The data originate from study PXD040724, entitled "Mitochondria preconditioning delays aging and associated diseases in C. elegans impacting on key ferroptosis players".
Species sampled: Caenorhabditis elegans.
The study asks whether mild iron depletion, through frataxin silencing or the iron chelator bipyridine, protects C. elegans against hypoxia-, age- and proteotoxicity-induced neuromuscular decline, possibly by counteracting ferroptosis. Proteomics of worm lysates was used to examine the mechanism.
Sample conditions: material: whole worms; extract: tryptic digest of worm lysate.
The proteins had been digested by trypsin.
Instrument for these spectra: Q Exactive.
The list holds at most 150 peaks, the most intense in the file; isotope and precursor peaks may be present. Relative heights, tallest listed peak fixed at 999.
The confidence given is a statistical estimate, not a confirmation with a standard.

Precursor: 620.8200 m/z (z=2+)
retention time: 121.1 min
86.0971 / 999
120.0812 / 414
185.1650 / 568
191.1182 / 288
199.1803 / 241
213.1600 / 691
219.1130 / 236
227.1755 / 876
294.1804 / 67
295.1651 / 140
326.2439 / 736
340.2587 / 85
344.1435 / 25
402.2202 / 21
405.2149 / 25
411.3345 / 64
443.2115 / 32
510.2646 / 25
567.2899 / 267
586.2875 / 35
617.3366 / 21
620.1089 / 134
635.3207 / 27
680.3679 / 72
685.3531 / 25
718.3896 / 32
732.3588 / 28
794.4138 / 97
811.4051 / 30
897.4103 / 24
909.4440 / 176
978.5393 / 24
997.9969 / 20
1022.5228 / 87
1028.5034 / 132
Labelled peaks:
y4 510.2646
y5 +G 567.2899
y6 +L 680.3679
y7 +N 794.4138
y8 +D 909.4440
y9 +L 1022.5228
b2 +AF 219.1130
a2 191.1182
imm. L/I 86.0971
imm. F 120.0812
Call: AFLDNLGFTSR
Probability: 99%
Modifications: none | Chemical formula: C56H85N15O17 | Monoisotopic mass: 1239.6248 Da | Bonds covered: 6 of 10 | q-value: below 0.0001 | Order not shown by the fragments: A1-F2, F8-R11